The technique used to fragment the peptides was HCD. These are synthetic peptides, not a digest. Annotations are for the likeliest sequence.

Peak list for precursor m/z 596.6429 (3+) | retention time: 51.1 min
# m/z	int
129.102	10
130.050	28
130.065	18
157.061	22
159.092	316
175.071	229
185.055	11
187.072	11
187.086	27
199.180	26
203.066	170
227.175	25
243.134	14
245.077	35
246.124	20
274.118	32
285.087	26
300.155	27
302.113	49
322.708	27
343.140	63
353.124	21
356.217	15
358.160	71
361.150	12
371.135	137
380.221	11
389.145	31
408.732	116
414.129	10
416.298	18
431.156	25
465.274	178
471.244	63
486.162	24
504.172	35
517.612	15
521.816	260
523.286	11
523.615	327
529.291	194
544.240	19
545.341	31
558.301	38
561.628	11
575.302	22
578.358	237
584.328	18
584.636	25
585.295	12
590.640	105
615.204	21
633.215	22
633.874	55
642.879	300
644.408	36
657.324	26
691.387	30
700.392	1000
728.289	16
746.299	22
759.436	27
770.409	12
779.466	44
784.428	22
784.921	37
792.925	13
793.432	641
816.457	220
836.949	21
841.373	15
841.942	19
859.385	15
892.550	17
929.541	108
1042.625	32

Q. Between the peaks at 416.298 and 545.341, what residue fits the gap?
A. The distance between the peaks is 129.043, which fits the residue mass of glutamate (E), 129.043.

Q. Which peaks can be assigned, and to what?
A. y12^2 700.392, y13^2 793.432, W immonium 159.092, y11^2 642.879, y9^2 521.816, y10^2 578.358, a2 175.071, y7 816.457, y13^3 529.291, y8^2 465.274, b2 203.066, b3-18 371.135, y7^2 408.732, y8 929.541, p-18^3 590.640, internal DEL 358.160, internal DELL 471.244, y11-18^2 633.874, internal WD 302.113, y14^3 558.301, y13-17^2 784.921, y5 644.408, internal DE 245.077, b4 504.172, y9 1042.625, internal SW 274.118, y4 545.341, b3 389.145, y12-18^2 691.387, y6 759.436, y5^2 322.708, internal LL-28 199.180, internal LL 227.175, internal WDE 431.156, b4-18 486.162, b6 746.299, y13-18^2 784.428, b5 633.215, y14^2 836.949, b5-18 615.204, internal SW-28 246.124, internal WDEL 544.240, y3 416.298, b6-18 728.289, b7-18 841.373, internal ELL 356.217, b7 859.385, internal EL 243.134, a3 361.150, y6^2 380.221, b2-18 185.055

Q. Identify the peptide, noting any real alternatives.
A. DSWDELLIGDVELKR - secure, 99%